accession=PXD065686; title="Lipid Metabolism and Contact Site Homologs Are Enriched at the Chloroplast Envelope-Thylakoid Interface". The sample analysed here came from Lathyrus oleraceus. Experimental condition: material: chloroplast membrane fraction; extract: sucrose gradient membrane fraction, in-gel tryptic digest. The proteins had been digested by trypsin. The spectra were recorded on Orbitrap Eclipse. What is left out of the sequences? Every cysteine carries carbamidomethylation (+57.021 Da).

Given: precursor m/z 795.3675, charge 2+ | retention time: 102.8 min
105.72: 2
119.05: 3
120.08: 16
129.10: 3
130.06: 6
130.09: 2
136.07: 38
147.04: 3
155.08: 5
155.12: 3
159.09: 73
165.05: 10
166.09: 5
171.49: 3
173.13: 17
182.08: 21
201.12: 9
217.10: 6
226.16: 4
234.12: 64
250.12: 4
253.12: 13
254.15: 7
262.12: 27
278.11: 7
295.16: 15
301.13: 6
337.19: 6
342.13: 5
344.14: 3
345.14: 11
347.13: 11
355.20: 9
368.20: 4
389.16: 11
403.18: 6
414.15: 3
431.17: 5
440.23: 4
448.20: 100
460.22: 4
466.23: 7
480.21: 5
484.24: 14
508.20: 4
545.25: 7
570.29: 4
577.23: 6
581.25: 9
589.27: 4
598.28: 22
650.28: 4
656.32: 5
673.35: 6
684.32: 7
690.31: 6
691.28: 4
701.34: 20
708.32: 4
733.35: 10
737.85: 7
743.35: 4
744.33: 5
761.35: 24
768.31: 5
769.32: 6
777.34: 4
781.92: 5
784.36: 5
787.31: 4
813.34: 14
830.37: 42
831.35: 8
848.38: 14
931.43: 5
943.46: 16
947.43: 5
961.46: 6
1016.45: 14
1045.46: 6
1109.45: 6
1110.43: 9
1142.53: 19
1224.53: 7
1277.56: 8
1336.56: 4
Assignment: NFWPGVTENYSIY (firm, 99%)
Modified residues: none
Monoisotopic mass: 1588.7198 Da
Precursor error: +0.4 ppm
Share of listed intensity explained: 58%
Bonds covered: 8 of 12
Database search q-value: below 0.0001
Measured neutral mass: 1588.720 Da
Matched peaks:
120.08	immonium F
136.07	immonium Y
155.08	PG internal
159.09	immonium W
173.13	VT-CO internal
182.08	y1
201.12	VT internal
234.12	a2
250.12	NY-CO internal
254.15	PGV internal
262.12	b2
278.11	NY internal
295.16	y2
345.14	TEN internal
355.20	PGVT internal
431.17	b3-NH3
440.23	WPGV internal
448.20	b3
484.24	PGVTE internal
508.20	TENY internal
545.25	b4
598.28	PGVTEN internal
673.35	a6
684.32	b6-NH3
701.34	b6
931.43	b8
1045.46	b9
1142.53	y10
1277.56	b11-H2O